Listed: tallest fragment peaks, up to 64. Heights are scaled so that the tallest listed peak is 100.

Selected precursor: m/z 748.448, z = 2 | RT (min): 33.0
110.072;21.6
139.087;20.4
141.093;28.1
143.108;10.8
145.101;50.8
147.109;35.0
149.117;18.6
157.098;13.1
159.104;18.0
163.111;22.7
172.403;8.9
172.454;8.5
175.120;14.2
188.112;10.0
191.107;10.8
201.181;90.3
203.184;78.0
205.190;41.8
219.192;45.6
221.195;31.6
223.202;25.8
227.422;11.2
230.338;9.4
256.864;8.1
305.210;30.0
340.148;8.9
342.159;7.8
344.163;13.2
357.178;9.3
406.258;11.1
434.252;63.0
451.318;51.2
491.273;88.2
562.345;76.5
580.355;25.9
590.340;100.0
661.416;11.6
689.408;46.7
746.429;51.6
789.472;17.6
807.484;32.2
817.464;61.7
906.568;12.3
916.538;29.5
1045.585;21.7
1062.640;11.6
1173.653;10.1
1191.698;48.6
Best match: [+304.2054]-EGVVGAVEK[+304.2054]
Posterior probability: 99%
Other candidates: none close
Modified residues: an iTRAQ 8-plex tag on the N-terminus and an iTRAQ 8-plex tag on K9
Formula: C52[13C]14H114N16[15N]2O20
Theoretical neutral mass: 1494.8867 Da
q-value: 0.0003
Neutral mass: 1494.881 Da
Peaks accounted for:
  451.32 y1
  580.36 y2
  807.48 y5
  1062.64 y8
  434.25 b1
  491.27 b2
  590.34 b3
  689.41 b4
  746.43 b5
  817.46 b6
  916.54 b7
  1045.59 b8
  661.42 y3-H2O
  789.47 y5-H2O
  406.26 a1
  562.35 a3
  157.10 internal GV
  305.21 whole tag

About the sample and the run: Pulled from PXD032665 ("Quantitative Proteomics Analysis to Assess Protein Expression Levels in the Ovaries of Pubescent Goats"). The sample is from Capra hircus. The sample: strain: Anhui white goat; material: ovary; itraq mix: prepubertal and pubertal ovaries. Cleavage enzyme: trypsin. The peptides were measured on Q Exactive HF.